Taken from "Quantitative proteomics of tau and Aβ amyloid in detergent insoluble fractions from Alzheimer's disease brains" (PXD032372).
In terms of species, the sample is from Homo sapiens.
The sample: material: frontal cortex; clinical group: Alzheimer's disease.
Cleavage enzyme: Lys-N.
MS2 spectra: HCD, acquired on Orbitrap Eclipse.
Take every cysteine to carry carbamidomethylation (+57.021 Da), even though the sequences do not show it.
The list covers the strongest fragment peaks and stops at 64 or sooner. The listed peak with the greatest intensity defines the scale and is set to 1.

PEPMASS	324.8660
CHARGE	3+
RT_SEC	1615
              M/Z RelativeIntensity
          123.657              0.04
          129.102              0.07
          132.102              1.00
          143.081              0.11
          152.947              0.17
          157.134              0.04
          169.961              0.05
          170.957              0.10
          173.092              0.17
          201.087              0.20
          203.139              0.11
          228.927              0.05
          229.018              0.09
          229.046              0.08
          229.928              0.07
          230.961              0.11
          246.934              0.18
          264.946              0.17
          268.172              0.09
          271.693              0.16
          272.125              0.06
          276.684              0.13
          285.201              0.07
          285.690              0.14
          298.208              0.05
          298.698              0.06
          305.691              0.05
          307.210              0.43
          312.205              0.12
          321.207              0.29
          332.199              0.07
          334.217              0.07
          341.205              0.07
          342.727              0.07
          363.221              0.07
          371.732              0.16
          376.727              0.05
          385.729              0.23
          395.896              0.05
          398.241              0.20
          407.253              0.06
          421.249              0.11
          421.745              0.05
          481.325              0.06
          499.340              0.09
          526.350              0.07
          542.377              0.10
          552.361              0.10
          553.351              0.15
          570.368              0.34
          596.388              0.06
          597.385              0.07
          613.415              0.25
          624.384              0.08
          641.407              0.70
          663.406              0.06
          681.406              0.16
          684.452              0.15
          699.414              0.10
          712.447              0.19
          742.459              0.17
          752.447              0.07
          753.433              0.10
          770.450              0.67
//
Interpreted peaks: 132.10 is y1 | 143.08 is AA internal | 173.09 is TA internal | 201.09 is AE internal | 203.14 is y2 | 268.17 is b2-NH3 | 272.13 is AAE internal | 276.68 is b5-H2O++ | 285.20 is b2 | 285.69 is b5++ | 312.21 is b6-H2O++ | 321.21 is b6++ | 376.73 is b7-H2O++ | 385.73 is b7++ | 421.25 is b8++ | 481.33 is b4-H2O | 499.34 is b4 | 542.38 is a5 | 552.36 is b5-H2O | 553.35 is b5-NH3 | 570.37 is b5 | 613.42 is a6 | 624.38 is b6-NH3 | 641.41 is b6 | 742.46 is a7 | 752.45 is b7-H2O | 753.43 is b7-NH3 | 770.45 is b7
Assignment: KRITAAEAL
P(correct): 99%
Alternative assignments: none in contention
Monoisotopic mass: 971.5764 Da | Intensity explained: 61% | Protein match: Calcium/calmodulin-dependent protein kinase type II subunit alpha (CAMK2A, Q9UQM7) | Location: 258-266 | Taxon: Homo sapiens